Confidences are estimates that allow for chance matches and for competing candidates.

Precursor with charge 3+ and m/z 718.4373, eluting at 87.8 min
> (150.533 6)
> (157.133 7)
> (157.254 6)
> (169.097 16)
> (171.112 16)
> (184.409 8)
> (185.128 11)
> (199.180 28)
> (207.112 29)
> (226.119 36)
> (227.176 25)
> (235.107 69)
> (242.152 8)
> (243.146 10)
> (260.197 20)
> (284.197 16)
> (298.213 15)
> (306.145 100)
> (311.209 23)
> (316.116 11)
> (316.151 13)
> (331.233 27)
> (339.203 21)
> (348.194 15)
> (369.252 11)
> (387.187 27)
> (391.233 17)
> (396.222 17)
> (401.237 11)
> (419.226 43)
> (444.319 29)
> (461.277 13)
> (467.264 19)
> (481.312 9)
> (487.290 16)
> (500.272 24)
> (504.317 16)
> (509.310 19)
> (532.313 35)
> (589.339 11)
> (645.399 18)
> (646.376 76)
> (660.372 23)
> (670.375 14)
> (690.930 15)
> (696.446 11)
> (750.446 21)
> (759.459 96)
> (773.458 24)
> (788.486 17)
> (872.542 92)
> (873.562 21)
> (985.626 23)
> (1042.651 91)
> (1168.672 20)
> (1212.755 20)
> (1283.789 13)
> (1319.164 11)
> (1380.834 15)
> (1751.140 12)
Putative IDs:
  AYALILGAPAGIGILISDIALK (confidence 99%)
Modifications: none | Elemental formula: C102H173N23O27 | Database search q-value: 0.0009 | Organism: Pseudoramibacter alactolyticus | Order not fixed by the main ion series: A1-Y2, G7-A8, G11-I12, S17-D18, L21-K22
Annotated peaks: 306.145 -> b3 | 759.459 -> y7 | 872.542 -> y8 | 1042.651 -> y10 | 646.376 -> y6 | 235.107 -> b2 | 419.226 -> b4 | 226.119 -> internal GAP | 532.313 -> b5 | 207.112 -> a2 | 444.319 -> y4 | 199.180 -> internal LI-CO | 387.187 -> internal SDIA | 331.233 -> y3 | 227.176 -> internal LI | 773.458 -> b8 | 985.626 -> y9 | 339.203 -> internal LGAP | 1212.755 -> y12 | 260.197 -> y2 | 1168.672 -> b13 | 509.310 -> internal PAGIGI | 645.399 -> b6 | 396.222 -> internal PAGIG | 391.233 -> a4 | 171.112 -> internal LG | 504.317 -> a5 | 284.197 -> internal ILG | 169.097 -> internal AP | 348.194 -> internal YAL | 690.930 -> y14^2+ | 298.213 -> internal ALI | 1380.834 -> y14 | 1283.789 -> y13 | 316.151 -> internal ISD | 461.277 -> internal YALI | 185.128 -> internal AL | 242.152 -> internal LGA | 157.133 -> internal AL-CO

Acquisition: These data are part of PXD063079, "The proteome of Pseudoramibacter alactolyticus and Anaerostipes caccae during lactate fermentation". The study's record names Anaerostipes caccae and Pseudoramibacter alactolyticus. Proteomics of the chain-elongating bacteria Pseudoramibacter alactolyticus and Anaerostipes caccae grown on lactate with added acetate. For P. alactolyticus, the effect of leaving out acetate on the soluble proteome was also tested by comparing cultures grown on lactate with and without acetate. Experimental condition: material: cells; time: mid-exponential phase. Proteins were subjected to digestion with trypsin. The instrument was Q Exactive, and the fragmentation method was HCD.